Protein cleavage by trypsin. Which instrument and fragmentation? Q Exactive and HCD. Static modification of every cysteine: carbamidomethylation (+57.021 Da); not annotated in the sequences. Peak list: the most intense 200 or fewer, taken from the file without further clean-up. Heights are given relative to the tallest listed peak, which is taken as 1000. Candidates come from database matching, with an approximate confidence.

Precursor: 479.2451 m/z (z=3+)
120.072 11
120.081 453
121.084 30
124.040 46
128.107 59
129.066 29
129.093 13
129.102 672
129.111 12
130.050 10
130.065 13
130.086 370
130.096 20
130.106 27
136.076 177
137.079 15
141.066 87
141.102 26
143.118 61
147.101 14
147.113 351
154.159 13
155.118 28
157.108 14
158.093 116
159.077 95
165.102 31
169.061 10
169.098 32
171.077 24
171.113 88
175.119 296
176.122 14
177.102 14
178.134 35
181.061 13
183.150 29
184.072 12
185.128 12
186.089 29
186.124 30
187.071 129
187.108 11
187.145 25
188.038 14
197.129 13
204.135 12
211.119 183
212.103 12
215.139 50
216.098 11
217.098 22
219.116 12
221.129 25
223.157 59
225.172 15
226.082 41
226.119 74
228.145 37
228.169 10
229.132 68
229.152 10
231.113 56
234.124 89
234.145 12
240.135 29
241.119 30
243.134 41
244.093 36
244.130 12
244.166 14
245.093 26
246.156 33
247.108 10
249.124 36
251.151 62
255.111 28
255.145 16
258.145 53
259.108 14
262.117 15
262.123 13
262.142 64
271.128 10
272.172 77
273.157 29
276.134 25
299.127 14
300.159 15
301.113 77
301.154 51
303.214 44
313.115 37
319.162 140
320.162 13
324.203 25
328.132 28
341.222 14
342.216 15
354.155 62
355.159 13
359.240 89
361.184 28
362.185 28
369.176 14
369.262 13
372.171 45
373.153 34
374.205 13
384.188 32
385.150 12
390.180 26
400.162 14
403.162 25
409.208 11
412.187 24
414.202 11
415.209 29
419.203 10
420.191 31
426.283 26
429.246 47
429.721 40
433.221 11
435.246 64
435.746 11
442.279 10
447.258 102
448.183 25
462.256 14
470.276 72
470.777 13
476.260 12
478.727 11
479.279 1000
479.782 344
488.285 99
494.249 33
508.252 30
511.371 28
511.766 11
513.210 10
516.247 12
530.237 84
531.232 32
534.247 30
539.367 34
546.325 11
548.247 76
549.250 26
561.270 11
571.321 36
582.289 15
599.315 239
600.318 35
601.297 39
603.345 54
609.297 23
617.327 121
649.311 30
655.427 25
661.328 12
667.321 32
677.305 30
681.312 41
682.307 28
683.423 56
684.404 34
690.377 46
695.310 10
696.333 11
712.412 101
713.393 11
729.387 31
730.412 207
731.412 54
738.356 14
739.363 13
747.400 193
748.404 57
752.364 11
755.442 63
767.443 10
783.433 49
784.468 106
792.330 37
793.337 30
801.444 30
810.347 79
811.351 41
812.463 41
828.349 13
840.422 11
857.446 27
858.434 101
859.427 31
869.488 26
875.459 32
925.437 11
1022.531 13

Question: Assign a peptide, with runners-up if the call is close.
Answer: LGENFQGSGVKGDK - 0.99

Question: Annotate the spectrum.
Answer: [(147.113, "y1 +K"), (262.142, "y2 +D"), (319.162, "y3 +G"), (447.258, "y4 +K"), (546.325, "y5 +V"), (603.345, "y6 +G"), (690.377, "y7 +S"), (747.400, "y8 +G"), (374.205, "y8^2"), (875.459, "y9 +Q"), (1022.531, "y10 +F"), (511.766, "y10^2"), (171.113, "b2 +LG"), (300.159, "b3 +E"), (414.202, "b4 +N"), (561.270, "b5 +F"), (129.102, "y1-H2O"), (130.086, "y1-NH3"), (244.130, "y2-H2O"), (301.154, "y3-H2O"), (429.246, "y4-H2O"), (729.387, "y8-H2O"), (857.446, "y9-H2O"), (858.434, "y9-NH3"), (429.721, "y9-NH3^2"), (143.118, "a2"), (301.113, "internal GEN"), (342.216, "internal GVKG"), (390.180, "internal NFQ"), (420.191, "internal FQGS"), (448.183, "internal GENF"), (120.081, "imm. F"), (121.084, "imm. F 13C"), (748.404, "y8 13C")]
Probable co-eluting peptide: ARLEEIAR/2 at m/z 479.28, with y1 175.119, b2 228.145, y2 246.156, y3 359.240, b4 470.276, y4 488.285, b5 599.315, y5 617.327, y6 730.412, b7 783.433